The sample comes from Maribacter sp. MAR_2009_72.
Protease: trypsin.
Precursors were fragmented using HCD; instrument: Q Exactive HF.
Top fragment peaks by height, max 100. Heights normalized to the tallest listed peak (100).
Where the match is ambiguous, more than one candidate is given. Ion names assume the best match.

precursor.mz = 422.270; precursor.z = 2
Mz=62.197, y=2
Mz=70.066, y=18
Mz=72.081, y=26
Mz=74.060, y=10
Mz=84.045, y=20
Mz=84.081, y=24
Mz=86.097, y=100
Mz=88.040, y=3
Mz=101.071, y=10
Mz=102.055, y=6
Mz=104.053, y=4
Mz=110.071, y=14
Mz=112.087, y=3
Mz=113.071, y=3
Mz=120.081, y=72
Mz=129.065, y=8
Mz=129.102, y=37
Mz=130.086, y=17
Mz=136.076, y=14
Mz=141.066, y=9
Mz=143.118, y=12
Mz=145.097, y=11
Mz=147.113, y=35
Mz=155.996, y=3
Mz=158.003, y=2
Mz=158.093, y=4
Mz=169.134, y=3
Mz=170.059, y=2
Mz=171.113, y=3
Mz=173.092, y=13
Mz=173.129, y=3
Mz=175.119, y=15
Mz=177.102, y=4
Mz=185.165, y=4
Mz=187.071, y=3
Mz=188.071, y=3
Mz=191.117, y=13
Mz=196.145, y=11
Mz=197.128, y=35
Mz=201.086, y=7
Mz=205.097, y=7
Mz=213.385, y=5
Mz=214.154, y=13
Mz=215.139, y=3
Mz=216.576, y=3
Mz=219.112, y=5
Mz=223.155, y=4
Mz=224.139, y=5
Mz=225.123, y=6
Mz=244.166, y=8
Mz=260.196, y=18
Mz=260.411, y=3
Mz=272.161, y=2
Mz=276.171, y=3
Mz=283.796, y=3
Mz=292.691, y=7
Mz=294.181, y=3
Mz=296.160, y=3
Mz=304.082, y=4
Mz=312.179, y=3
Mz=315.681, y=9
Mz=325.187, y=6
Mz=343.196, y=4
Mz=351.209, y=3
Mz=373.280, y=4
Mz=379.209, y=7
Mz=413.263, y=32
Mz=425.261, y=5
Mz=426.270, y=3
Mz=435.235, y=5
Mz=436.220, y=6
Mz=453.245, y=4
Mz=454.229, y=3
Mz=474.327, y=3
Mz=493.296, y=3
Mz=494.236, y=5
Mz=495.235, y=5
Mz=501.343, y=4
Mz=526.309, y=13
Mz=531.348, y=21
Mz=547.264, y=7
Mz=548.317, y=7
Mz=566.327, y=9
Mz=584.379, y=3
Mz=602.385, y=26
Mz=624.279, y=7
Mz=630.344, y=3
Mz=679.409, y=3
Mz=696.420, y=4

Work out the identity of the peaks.
y(1): 147.11
y(2): 260.20
y(3): 373.28
y(4): 474.33
y(5): 531.35
y(6): 602.39
y(1)-H2O: 129.10
y(1)-NH3: 130.09
y(6)-H2O: 584.38
y(6)-H2O++: 292.69
b(2)-H2O: 224.14
b(2)-NH3: 225.12
b(3)-NH3: 296.16
b(5)-H2O: 453.25
b(5)-NH3: 454.23
b(6)-H2O: 566.33
b(7)-H2O: 679.41
a(1): 101.07
a(2): 214.15
prec-H2O++: 413.26
internal GTI: 272.16
internal LAGT: 343.20
Imm-T: 74.06
Imm-Q-NH3: 84.05
Imm-K-NH3: 84.08
Imm-L/I: 86.10

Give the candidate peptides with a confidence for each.
QLAGTILK
Match probability: 99%